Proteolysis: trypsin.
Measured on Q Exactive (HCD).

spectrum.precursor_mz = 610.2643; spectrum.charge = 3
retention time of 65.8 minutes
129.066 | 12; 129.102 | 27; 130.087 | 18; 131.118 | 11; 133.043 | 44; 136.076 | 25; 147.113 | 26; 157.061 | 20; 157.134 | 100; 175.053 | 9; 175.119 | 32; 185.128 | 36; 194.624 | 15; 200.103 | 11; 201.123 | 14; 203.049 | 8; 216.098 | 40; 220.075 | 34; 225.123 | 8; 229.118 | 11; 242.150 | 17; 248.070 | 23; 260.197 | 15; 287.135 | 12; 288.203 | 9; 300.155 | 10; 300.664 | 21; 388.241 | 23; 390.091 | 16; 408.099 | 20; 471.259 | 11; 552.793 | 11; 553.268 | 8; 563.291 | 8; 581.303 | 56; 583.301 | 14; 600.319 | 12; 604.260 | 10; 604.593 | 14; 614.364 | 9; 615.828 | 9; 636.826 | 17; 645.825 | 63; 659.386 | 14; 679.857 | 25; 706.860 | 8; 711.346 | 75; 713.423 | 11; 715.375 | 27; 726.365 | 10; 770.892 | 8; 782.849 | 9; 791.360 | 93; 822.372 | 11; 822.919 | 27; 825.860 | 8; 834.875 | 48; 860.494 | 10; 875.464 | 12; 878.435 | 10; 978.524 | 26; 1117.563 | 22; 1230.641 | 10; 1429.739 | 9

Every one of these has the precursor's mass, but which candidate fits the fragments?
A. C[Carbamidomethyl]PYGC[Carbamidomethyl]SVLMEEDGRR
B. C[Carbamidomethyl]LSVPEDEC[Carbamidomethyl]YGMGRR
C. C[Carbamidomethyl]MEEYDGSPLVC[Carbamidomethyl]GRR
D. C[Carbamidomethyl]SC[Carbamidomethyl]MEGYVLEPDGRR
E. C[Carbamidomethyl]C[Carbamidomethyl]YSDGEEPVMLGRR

D, sequence C[Carbamidomethyl]SC[Carbamidomethyl]MEGYVLEPDGRR.

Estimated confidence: 99%
Matched peaks:
- 791.360: y13++
- 711.346: y12++
- 645.825: y11++
- 581.303: y10++
- 834.875: y14++
- 133.043: a1
- 220.075: a2
- 175.119: y1
- 136.076: Y immonium
- 248.070: b2
- 388.241: y3
- 300.664: y5++
- 408.099: b3
- 390.091: b3-H2O
- 194.624: y3++
- 604.593: precursor-NH3+++
- 600.319: y5
- 552.793: y9++
- 471.259: y8++
- 604.260: precursor-H2O+++
- 782.849: y13-NH3++